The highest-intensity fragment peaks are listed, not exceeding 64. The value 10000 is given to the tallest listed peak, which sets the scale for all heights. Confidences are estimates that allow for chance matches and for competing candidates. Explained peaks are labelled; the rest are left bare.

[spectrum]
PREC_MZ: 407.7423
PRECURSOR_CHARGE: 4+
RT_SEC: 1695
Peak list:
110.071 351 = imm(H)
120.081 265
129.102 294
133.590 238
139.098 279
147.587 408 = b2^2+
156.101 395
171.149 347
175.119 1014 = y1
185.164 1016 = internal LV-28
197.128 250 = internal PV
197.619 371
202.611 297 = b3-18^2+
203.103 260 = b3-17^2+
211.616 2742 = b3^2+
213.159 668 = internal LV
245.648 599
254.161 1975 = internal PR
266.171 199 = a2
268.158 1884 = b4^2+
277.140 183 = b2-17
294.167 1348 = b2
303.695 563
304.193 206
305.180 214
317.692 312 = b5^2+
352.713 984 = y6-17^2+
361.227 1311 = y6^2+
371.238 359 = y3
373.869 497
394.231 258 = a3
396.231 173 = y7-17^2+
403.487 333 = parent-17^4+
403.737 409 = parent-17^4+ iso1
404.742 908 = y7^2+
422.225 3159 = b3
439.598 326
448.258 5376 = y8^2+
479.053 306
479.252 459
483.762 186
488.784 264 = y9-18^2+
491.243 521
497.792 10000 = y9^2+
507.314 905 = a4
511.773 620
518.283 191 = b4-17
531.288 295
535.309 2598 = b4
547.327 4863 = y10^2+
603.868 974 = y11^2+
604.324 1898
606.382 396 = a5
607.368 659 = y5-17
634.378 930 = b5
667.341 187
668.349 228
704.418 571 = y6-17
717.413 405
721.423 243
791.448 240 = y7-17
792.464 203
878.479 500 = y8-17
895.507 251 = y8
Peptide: RHQLVVSSPPRPVR
Certainty: 99%
Theoretical neutral mass: 1626.9430 Da; Precursor error: -1.8 ppm; Explained intensity: 83%; Protein match: Protein O-mannosyl-transferase 1 (POMT1, Q9Y6A1); Location: 383-396

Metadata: The sample material stems from Homo sapiens. Protease: trypsin. Precursors were fragmented using HCD.